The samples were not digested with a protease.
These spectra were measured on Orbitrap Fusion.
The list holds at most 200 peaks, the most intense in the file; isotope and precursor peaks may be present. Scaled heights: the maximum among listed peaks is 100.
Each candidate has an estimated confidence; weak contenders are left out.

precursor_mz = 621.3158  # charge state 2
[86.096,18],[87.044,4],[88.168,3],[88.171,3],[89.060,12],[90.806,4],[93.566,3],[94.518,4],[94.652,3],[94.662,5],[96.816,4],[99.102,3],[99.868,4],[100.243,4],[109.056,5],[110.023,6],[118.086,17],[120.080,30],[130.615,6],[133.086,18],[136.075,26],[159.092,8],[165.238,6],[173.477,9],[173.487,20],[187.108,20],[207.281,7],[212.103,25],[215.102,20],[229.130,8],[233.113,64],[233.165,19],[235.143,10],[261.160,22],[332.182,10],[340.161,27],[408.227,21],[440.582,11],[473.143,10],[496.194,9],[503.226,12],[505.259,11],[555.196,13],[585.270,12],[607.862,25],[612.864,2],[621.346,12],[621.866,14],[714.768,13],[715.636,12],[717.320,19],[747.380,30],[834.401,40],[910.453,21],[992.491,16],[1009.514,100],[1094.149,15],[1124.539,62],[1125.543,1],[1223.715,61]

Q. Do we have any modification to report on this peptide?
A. No, there is none to report.

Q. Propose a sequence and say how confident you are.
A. FLFPNQYVDV (prob. 99%)

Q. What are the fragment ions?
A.
- 1009.51: b8
- 233.11: y2
- 1124.54: b9
- 834.40: y7
- 120.08: imm(F)
- 747.38: b6
- 340.16: int(PNQ)
- 136.08: imm(Y)
- 212.10: int(PN)
- 261.16: b2
- 408.23: b3
- 910.45: b7
- 215.10: y2-H2O
- 233.17: a2
- 717.32: int(PNQYVD)
- 86.10: imm(L/I)
- 118.09: y1
- 992.49: b8-NH3
- 503.23: int(PNQY)
- 332.18: y3
- 1125.54: b9 isotope

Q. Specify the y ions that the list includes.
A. y1, y2, y3 and y7.